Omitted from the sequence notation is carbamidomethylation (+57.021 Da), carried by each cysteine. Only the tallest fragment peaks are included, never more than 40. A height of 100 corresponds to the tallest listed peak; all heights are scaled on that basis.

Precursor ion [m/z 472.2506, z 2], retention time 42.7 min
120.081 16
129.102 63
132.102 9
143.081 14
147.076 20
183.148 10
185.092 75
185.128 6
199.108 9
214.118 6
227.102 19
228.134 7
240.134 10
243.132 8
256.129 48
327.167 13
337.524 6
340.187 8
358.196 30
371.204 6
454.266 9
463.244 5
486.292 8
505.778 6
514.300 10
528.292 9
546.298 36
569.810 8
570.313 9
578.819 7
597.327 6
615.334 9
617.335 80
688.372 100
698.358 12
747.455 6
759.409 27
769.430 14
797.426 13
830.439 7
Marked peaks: 147.076 = y2 +GA; 546.298 = y6; 617.335 = y7 +A; 688.372 = y8 +A; 759.409 = y9 +A; 830.439 = y10 +A; 185.092 = b2 +[+42.0106]-AA; 256.129 = b3 +A; 327.167 = b4 +A; 698.358 = b8; 797.426 = b9 +V; 528.292 = y6-H2O; 371.204 = y9-H2O^2+; 228.134 = a3; 769.430 = a9; 463.244 = precursor-H2O^2+; 143.081 = int. AA; 214.118 = int. AAA
Top candidate: [+42.0106]-AAAAASRGVGA (confidence 99%)
Chemical formula: C38H66N14O14
Organism: Homo sapiens
Neutral mass: 942.487 Da

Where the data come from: Source species: Homo sapiens. Recorded for this sample: material: frontal cortex; clinical group: Alzheimer's disease. Protease: Lys-N. Run on Orbitrap Eclipse, fragmented with HCD.